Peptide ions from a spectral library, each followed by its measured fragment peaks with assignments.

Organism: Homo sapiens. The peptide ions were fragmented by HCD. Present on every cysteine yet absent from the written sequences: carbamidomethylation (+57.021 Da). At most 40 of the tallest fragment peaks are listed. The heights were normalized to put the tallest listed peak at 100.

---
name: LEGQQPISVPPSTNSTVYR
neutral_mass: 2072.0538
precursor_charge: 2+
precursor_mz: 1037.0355
m_z: [1517.7977,1420.7509,1418.7227,1307.6605,1220.6281,1121.5597,1104.5388,1103.5510,1024.5056,952.5107,934.4972,853.4461,841.4759,814.4282,766.4092,724.3640,653.3247,561.2829,556.2734,539.2451,538.2612,490.2670,445.2406,443.1895,428.2147,425.1782,379.2361,339.2043,338.1831,317.1825,315.1290,314.1462,298.1772,297.1201,257.1237,243.1342,215.1400,186.0875,183.1503,175.1193]
I: [28,2,2,12,7,100,3,3,3,7,5,2,2,3,4,4,2,4,13,3,3,2,5,4,5,2,2,3,2,3,2,5,2,4,2,4,2,4,2,2]
annotation: ["y14","y13",null,"y12","y11","y10","y10-NH3","y10-H2O","y9","b9","b9-H2O","b8",null,"y15-H2O++","b7",null,"b6","y10++","b5","b5-NH3","b5-H2O",null,null,"EGQQ internal","b4",null,null,"QPI internal","y2",null,"EGQ internal","GQQ internal","PIS internal","EGQ-H2O internal","QQ internal","b2","a2","GQ internal",null,"y1"]
Posterior probability: 99%